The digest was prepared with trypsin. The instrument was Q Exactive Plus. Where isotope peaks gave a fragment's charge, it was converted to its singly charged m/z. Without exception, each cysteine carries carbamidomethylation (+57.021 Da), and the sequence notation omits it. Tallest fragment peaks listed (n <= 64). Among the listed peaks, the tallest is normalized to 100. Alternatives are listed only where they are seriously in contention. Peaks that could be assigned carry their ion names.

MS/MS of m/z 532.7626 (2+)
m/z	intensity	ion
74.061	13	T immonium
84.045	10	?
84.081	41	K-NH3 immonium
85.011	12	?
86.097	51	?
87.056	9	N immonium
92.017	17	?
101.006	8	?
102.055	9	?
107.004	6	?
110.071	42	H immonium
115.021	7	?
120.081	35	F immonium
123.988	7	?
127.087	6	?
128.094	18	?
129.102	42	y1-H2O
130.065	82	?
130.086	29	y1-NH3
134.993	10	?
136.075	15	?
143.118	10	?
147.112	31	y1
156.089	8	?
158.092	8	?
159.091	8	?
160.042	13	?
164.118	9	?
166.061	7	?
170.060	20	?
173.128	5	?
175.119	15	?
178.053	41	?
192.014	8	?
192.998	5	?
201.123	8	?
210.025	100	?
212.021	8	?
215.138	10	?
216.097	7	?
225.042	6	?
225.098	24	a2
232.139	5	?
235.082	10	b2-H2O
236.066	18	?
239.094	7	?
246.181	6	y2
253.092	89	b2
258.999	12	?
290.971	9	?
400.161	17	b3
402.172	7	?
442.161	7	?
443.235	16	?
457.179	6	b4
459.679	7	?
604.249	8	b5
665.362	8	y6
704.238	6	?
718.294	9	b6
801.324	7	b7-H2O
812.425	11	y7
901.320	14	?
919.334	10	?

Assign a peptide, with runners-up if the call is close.
DHFGFNTVK, 0.99

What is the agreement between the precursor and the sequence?
m/z (calc) = 532.7616; error = +1.8 ppm.

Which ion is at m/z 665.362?
For m/z 665.362, the assignment is y6: the last 6 residues (GFNTVK), charge 1+.

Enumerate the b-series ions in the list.
b2, b3, b4, b5 and b6.

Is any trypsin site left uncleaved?
No.